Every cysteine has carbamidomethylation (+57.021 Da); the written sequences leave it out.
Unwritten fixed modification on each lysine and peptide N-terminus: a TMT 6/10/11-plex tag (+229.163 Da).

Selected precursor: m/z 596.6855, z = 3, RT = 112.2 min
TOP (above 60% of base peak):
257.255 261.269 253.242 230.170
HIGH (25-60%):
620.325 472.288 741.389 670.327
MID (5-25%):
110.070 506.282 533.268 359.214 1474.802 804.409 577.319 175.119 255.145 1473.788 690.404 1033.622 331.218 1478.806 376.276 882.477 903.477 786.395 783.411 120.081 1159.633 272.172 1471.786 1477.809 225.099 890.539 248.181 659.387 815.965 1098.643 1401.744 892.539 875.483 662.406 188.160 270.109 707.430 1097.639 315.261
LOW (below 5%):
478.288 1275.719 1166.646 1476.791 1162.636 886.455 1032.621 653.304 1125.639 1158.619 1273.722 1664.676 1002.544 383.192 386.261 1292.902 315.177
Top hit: EFAIKPGDISPR (confidence 99%)
PTMs: only the fixed ones
Calculated mass: 1787.0347 Da
Mass error: -0.0 ppm
Explained intensity: 31%
Bonds covered: 8 of 11
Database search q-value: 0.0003
Neutral mass: 1787.035 Da
Residues the ladder does not order: P6-D8, I9-S10
Interpreted peaks:
ion	m/z
y1	175.119
y2	272.172
y4	472.288
y7	741.389
y8	1098.643
b1	359.214
b2	506.282
b3	577.319
b4	690.404
y2-NH3	255.145
a1	331.218
a2	478.288
a4	662.406
int PGD	270.109
int PGDI	383.192
Imm-F	120.081
whole tag	230.170

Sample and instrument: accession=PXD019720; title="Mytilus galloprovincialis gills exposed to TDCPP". The sample was sourced from Mytilus galloprovincialis. The peptides result from digestion with trypsin. The peptides were measured on LTQ Orbitrap Elite.